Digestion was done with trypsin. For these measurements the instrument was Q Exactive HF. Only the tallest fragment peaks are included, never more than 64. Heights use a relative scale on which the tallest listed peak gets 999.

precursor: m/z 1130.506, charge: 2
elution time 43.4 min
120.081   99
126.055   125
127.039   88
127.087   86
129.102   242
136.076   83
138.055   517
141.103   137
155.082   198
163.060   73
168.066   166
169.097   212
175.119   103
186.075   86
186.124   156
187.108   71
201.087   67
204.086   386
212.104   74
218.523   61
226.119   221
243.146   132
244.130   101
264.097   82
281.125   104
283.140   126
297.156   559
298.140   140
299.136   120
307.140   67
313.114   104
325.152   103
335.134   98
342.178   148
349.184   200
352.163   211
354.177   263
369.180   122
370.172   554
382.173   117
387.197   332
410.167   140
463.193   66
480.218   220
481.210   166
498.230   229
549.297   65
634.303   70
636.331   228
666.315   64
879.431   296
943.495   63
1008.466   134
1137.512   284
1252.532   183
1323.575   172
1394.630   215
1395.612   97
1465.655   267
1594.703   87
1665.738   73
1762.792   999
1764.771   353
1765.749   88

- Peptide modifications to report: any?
  No modification to report.

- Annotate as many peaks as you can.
  1762.792: y17, 297.156: internal-PAQ, 370.172: b5, 879.431: y8, 1137.512: y10, 1465.655: y14, 354.177: internal-GPAQ, 498.230: b6, 636.331: y6, 226.119: internal-QP, 480.218: b6-H2O, 1394.630: y13, 169.097: internal-PA, 352.163: b5-H2O, 349.184: y3, 155.082: internal-GP, 1252.532: b14, 1323.575: y12, 481.210: b6-NH3, 342.178: a5, 298.140: internal-PAE, 141.103: internal-PA-CO, 1008.466: b12, 283.140: internal-GGPA, 299.136: b4, 281.125: b4-H2O, 175.119: y1, 1594.703: y15, 127.087: internal-GP-CO, 212.104: internal-GGP, 1665.738: y16, 187.108: internal-VS, 201.087: internal-AE, 549.297: y5, 666.315: b8

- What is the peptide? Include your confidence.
  SGGPAQPAEAAADEEGWSTVSSR - 99%

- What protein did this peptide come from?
  Probable RNA-binding protein sce3 (ALT_3464, A0AAN4T9I1, Aspergillus lentulus), residues 471 to 493 (shared; other genes: 2).

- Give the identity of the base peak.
  Ion: y17. m/z: 1762.792. Corresponds to the last 17 residues (PAEAAADEEGWSTVSSR), charge 1+.